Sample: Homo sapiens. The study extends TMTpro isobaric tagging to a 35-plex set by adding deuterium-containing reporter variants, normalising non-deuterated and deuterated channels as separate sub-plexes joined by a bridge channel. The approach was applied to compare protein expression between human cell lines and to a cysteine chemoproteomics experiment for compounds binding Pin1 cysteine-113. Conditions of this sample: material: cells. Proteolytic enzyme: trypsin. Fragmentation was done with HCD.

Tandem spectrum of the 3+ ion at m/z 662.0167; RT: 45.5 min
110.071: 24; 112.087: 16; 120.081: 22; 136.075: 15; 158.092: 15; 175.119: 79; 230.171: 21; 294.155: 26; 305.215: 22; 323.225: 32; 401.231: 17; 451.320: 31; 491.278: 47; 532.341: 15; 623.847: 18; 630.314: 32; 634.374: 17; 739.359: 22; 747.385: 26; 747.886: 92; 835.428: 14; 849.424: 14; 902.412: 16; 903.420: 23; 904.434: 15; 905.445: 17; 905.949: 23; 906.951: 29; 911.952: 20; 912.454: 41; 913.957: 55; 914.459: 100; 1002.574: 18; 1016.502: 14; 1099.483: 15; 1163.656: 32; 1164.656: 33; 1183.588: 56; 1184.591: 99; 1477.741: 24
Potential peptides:
#1 [TMTpro]-GEPGRPALYFC[Carbamidomethyl]GSIR [fairly high]
Mods: a TMTpro tag on the N-terminus and carbamidomethylation on C11
Chemical formula: C82[13C]7H139N23[15N]2O24S
Precursor error: -1.9 ppm
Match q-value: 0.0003
Species: Homo sapiens
Peaks accounted for:
110.071: 24 "unknown"; 112.087: 16 "R-NH3 immonium"; 120.081: 22 "F immonium"; 136.075: 15 "Y immonium"; 158.092: 15 "y1-NH3"; 175.119: 79 "y1"; 230.171: 21 "unknown"; 294.155: 26 "unknown"; 305.215: 22 "tag ion"; 323.225: 32 "unknown"; 401.231: 17 "b5^2"; 451.320: 31 "unknown"; 491.278: 47 "b2"; 532.341: 15 "unknown"; 623.847: 18 "unknown"; 630.314: 32 "unknown"; 634.374: 17 "unknown"; 739.359: 22 "y6"; 747.385: 26 "y13^2"; 747.886: 92 "unknown"; 835.428: 14 "unknown"; 849.424: 14 "unknown"; 902.412: 16 "y7"; 903.420: 23 "unknown"; 904.434: 15 "unknown"; 905.445: 17 "unknown"; 905.949: 23 "unknown"; 906.951: 29 "unknown"; 911.952: 20 "unknown"; 912.454: 41 "unknown"; 913.957: 55 "unknown"; 914.459: 100 "unknown"; 1002.574: 18 "unknown"; 1016.502: 14 "unknown"; 1099.483: 15 "unknown"; 1163.656: 32 "unknown"; 1164.656: 33 "unknown"; 1183.588: 56 "y10"; 1184.591: 99 "unknown"; 1477.741: 24 "unknown"